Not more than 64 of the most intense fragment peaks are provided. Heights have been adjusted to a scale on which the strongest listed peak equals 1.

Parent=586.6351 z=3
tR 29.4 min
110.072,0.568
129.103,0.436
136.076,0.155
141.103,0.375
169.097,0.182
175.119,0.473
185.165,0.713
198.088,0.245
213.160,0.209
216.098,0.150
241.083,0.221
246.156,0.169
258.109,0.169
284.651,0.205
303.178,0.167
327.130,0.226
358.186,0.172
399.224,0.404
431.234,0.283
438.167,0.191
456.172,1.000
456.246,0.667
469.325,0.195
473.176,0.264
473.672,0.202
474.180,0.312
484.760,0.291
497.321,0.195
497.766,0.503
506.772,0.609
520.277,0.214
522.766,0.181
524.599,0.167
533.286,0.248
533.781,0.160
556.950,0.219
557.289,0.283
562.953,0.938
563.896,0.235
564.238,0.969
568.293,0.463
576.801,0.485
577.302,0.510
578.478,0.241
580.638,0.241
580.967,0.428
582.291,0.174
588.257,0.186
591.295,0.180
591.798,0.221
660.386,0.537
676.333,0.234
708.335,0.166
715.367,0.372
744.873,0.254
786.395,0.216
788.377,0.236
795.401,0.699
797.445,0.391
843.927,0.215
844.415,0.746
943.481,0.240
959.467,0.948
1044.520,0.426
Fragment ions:
110.072	imm. H
141.103	a(2)
169.097	b(2)
175.119	y(1)
284.651	y(4)++
303.178	y(2)
358.186	y(5)++
431.234	y(3)
522.766	y(8)++
562.953	y(14)+++
568.293	y(4)
577.302	b(6)
582.291	y(9)-H2O++
591.295	y(9)++
591.798	y(9)++ isotope
715.367	y(5)
744.873	y(12)++
786.395	y(13)-H2O++
795.401	y(13)++
843.927	y(14)++
844.415	y(6)
943.481	y(7)
1044.520	y(8)
Suggested sequence: APTGHLHTVEFHQQR (prob. 99%)
Elemental formula: C77H116N26O22; Protein match: tRNA (adenine(58)-N(1))-methyltransferase catalytic subunit TRMT61A (TRMT61A, Q96FX7); Position in protein: 126-140; Species: Homo sapiens; Precursor neutral mass: 1756.883 Da

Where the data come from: The biological source of the sample is Homo sapiens. These are HCD spectra.